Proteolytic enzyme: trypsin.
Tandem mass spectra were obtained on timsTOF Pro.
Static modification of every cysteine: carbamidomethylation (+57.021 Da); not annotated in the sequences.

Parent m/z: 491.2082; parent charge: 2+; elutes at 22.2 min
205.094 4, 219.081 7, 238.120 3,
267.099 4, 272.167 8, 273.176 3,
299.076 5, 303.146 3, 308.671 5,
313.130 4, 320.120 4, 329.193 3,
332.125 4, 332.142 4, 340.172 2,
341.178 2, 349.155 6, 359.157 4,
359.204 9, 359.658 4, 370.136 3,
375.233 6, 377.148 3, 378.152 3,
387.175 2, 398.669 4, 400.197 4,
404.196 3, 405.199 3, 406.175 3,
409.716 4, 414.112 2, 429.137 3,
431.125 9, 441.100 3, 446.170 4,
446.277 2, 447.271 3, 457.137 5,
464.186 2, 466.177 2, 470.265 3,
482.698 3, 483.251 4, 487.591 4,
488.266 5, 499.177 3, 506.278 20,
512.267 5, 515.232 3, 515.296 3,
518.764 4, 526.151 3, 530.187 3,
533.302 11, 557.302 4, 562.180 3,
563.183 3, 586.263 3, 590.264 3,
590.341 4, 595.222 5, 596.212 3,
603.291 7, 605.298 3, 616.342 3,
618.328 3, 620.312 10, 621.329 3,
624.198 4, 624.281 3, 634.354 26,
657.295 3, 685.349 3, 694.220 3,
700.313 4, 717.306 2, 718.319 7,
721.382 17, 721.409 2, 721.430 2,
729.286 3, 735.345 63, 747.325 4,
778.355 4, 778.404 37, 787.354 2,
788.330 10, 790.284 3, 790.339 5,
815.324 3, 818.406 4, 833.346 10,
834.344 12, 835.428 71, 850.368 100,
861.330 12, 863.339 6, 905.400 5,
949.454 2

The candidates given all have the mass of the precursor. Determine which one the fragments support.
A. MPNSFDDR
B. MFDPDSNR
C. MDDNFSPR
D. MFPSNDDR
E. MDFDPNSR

Answer: C

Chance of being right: 0.99
Assigned peaks: y7 = 850.368, y6 = 735.345, y4 = 506.278, y7-NH3 = 833.346, y5 = 620.312, y3 = 359.204, y2 = 272.167, a2 = 219.081, y6-NH3 = 718.319, y5-NH3 = 603.291, y4-H2O = 488.266, y6-NH3²⁺ = 359.658, parent-NH3²⁺ = 482.698, b7-NH3 = 790.284, int DNF = 377.148